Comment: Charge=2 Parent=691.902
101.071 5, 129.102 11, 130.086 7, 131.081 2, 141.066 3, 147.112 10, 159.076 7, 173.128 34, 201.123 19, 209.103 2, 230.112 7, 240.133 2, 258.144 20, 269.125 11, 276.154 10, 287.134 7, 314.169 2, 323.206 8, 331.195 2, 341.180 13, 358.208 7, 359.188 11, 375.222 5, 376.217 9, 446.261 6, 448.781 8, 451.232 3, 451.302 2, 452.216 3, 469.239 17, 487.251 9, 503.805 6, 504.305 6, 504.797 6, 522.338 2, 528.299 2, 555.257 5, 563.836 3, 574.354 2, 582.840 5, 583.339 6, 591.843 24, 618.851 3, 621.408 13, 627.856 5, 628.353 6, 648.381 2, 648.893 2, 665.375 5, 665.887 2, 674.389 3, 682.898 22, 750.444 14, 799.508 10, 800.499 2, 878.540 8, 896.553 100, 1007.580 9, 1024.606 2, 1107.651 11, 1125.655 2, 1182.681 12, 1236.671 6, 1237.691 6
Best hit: SLGTQPPKKAVEK [confident, 99%]
PTMs: none; Elemental formula: C61H107N17O19; Calculated mass: 1381.7929 Da; Matched intensity: 86%; Cleavages seen: 11 of 12; Observed mass: 1381.789 Da; Stretches of unproven order: P7-K8
Fragment assignments:
| m/z | ion |
|---|---|
| 147.112 | y1 |
| 276.154 | y2 |
| 375.222 | y3 |
| 446.261 | y4 |
| 574.354 | y5 |
| 799.508 | y7 |
| 896.553 | y8 |
| 448.781 | y8 2+ |
| 1024.606 | y9 |
| 1125.655 | y10 |
| 1182.681 | y11 |
| 591.843 | y11 2+ |
| 648.381 | y12 2+ |
| 201.123 | b2 |
| 258.144 | b3 |
| 359.188 | b4 |
| 487.251 | b5 |
| 504.797 | b10 2+ |
| 1107.651 | b11 |
| 1236.671 | b12 |
| 618.851 | b12 2+ |
| 129.102 | y1-H2O |
| 130.086 | y1-NH3 |
| 878.540 | y8-H2O |
| 1007.580 | y9-NH3 |
| 503.805 | y9-H2O 2+ |
| 504.305 | y9-NH3 2+ |
| 582.840 | y11-H2O 2+ |
| 583.339 | y11-NH3 2+ |
| 240.133 | b3-H2O |
| 341.180 | b4-H2O |
| 469.239 | b5-H2O |
| 173.128 | a2 |
| 331.195 | a4 |
| 682.898 | prec-H2O 2+ |
| 131.081 | internal GT-CO |
| 141.066 | internal GT-H2O |
| 159.076 | internal GT |
| 230.112 | internal TQ |
| 269.125 | internal GTQ-H2O |
| 287.134 | internal GTQ |
| 323.206 | internal PPK |
| 451.302 | internal PPKK |
| 522.338 | internal PPKKA |
| 621.408 | internal PPKKAV |
| 101.071 | immonium Q |

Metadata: In terms of species, the sample is from Homo sapiens. Conditions of this sample: extract: whole proteome; method: triplex SILAC (light/medium/heavy), basic reversed-phase fractionation, Q Exactive; silac mix: light lenalidomide 1 uM, medium lenalidomide 10 uM, heavy DMSO; fraction: 14. The peptides result from digestion with trypsin. Peptides were fragmented with HCD.